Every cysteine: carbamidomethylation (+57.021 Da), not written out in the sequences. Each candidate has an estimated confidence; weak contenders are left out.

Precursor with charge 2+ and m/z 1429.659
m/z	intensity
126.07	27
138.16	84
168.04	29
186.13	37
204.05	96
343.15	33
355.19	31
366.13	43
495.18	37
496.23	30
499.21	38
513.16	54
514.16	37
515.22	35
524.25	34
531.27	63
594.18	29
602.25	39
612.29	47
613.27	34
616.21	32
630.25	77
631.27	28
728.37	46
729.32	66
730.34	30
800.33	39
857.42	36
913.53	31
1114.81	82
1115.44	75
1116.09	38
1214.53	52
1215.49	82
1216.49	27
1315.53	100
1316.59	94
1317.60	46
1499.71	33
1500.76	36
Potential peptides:
* MGPSSAVPGDSMQLAITGGNEEGFFTTR via the M+1 peak 0.75
* MGPSSAVPGDSMQ[+0.9840]LAITGGNEEGFFTTR 0.10
* MGPSSAVPGDSMQLAITGGN[+0.9840]EEGFFTTR 0.05
* anything else 0.10
Precursor neutral mass: 2857.303 Da (M+1 peak)
Annotated peaks for the leading candidate: 355.19 b4-H2O, 513.16 b6-H2O, 524.25 y4, 531.27 b6, 602.25 a7, 612.29 b7-H2O, 630.25 b7, 631.27 b7 isotope, 728.37 y6, 857.42 y7, 1114.81 y21 2+, 1214.53 y11, 1315.53 y12, 1316.59 y12 isotope, 1499.71 y14, 1500.76 y14 isotope

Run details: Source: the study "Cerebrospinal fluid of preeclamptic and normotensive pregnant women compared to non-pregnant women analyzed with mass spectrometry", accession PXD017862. The origin of the sample is Homo sapiens. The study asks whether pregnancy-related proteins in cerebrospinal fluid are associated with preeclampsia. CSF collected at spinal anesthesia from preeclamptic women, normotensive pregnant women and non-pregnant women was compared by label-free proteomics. CSF (1 mL) taken before anesthetic administration, centrifuged within one hour, stored at -80 °C; label-free LC-MS/MS on an Orbitrap Fusion Lumos. Sample conditions: material: cerebrospinal fluid; clinical group: non-pregnant. Protein cleavage by trypsin. Peptides were fragmented with HCD and the spectra were recorded on Orbitrap Fusion Lumos. MS2 resolution: low (0.5 m/z tolerance).